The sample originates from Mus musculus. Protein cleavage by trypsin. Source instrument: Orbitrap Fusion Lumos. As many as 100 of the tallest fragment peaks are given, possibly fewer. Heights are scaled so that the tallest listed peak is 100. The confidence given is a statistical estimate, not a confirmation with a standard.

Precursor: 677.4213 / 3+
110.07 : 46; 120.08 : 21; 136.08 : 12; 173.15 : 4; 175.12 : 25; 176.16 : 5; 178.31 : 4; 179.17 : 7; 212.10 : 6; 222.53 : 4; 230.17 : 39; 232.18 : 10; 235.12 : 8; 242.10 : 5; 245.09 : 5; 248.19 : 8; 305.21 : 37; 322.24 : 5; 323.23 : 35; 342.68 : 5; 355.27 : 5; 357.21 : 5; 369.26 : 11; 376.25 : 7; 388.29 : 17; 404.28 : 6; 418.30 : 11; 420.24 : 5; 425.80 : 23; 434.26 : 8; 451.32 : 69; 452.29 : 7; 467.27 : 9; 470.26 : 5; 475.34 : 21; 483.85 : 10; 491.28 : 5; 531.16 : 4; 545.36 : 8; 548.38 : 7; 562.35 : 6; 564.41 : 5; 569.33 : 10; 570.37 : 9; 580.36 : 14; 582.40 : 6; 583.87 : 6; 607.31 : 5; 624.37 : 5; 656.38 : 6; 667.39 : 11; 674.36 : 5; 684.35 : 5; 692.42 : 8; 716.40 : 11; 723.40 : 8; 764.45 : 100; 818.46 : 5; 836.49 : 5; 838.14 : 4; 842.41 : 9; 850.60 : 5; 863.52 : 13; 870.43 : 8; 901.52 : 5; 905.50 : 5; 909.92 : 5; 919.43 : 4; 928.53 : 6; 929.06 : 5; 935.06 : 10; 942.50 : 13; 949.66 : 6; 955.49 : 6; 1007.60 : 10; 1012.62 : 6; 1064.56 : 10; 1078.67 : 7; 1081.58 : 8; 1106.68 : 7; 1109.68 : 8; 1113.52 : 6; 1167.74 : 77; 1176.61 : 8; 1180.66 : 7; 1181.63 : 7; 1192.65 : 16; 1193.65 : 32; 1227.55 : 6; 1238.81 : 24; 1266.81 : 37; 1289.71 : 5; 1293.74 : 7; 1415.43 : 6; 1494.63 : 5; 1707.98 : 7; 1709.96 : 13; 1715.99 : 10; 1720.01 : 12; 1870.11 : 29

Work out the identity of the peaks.
305.21 -> intact tag, 369.26 -> b1^2, 425.80 -> b2^2, 451.32 -> y1, 475.34 -> b3^2, 562.35 -> y2-H2O, 580.36 -> y2, 667.39 -> y3, 764.45 -> y4, 850.60 -> b2, 863.52 -> y5, 949.66 -> b3, 1064.56 -> y6-NH3, 1081.58 -> y6, 1167.74 -> b4, 1180.66 -> y7, 1238.81 -> a5, 1266.81 -> b5, 1293.74 -> y8

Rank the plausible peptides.
1. (+304.21)-K(+304.21)LVW(+31.99)VPSEK(+304.21) (probable)